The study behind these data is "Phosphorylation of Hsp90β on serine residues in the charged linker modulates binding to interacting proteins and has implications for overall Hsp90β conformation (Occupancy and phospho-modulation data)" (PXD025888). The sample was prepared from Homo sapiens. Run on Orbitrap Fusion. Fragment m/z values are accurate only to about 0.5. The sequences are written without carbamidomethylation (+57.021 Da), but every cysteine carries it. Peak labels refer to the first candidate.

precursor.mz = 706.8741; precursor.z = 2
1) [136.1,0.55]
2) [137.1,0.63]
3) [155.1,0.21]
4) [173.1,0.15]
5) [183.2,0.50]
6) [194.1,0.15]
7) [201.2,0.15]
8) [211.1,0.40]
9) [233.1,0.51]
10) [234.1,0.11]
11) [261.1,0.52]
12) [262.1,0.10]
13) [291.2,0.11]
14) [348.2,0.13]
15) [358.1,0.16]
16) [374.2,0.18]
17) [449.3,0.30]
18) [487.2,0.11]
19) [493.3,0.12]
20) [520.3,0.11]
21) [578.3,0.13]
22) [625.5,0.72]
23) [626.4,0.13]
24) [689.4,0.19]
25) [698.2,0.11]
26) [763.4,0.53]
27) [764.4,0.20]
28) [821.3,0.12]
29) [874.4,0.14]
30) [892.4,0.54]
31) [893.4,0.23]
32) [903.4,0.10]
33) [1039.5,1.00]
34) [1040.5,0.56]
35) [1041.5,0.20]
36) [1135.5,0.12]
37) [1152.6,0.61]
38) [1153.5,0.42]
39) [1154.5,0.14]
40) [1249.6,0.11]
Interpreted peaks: y1 (155.1), y2 (291.2), y3 (348.2), y4 (449.3), y5 (578.3), y7 (763.4), y8 (892.4), y9 (1039.5), y9^2 (520.3), y10 (1152.6), y11 (1249.6), y11^2 (625.5), b2 (261.1), b3 (374.2), y1-18 (137.1), y8-18 (874.4), y10-17 (1135.5), a2 (233.1), a4 (493.3), y6-17 or b6-18 (689.4), parent-18^2 (698.2), y7 13C (764.4), y8 13C (893.4), y9 13C (1040.5), y10 13C (1153.5)
ID: YPLFEGQETGK[+8.0142]K[+8.0142]
Conf.: 0.99
Other candidates: nothing close
Molecular formula: C52[13C]12H97N11[15N]4O20 | Monoisotopic mass: 1411.7318 Da | Precursor mass error: +1.3 ppm | Source protein: Glycine--tRNA ligase (GARS1, P41250) | Taxon: Homo sapiens | Neutral mass: 1411.734 Da | Order not shown by the fragments: G6-Q7